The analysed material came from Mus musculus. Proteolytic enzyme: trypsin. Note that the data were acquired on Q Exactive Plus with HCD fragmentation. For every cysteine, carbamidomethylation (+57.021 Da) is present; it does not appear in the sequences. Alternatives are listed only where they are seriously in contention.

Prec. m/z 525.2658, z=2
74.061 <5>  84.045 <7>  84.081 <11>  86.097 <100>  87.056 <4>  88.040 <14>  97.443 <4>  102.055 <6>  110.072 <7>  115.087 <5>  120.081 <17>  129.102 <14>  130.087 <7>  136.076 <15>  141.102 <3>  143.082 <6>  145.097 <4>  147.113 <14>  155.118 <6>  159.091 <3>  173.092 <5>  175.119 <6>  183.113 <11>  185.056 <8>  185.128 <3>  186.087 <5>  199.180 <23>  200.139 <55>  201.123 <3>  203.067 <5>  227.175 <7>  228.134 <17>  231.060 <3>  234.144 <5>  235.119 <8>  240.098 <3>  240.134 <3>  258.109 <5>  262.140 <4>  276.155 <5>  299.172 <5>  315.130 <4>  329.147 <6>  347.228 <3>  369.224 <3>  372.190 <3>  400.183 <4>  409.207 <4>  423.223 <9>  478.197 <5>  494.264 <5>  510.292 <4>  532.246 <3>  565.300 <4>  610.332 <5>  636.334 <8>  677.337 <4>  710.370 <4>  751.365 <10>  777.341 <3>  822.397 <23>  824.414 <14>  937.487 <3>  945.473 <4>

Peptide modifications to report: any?
No.

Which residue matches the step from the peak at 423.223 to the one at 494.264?
The peaks are 71.041 apart, matching alanine (A) with residue mass 71.037.

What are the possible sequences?
NLADAAAFEK
Estimated confidence: very strong

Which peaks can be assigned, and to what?
84.045 is immonium E-H2O, 84.081 is immonium K-NH3, 86.097 is immonium L/I, 87.056 is a1, 88.040 is immonium D, 102.055 is immonium E, 115.087 is int AA-CO, 120.081 is immonium F, 129.102 is y1-H2O, 130.087 is y1-NH3, 143.082 is int AA, 147.113 is y1, 185.128 is int LA, 200.139 is a2, 228.134 is b2, 258.109 is int ADA, 276.155 is y2, 299.172 is b3, 329.147 is int ADAA, 423.223 is y3, 494.264 is y4, 565.300 is y5, 636.334 is y6, 751.365 is y7, 822.397 is y8

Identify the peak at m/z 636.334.
m/z 636.334 corresponds to y6, i.e. the last 6 residues (AAAFEK), charge 1+.

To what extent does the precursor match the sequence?
The error is -1.8 ppm, given a calculated m/z of 525.2667.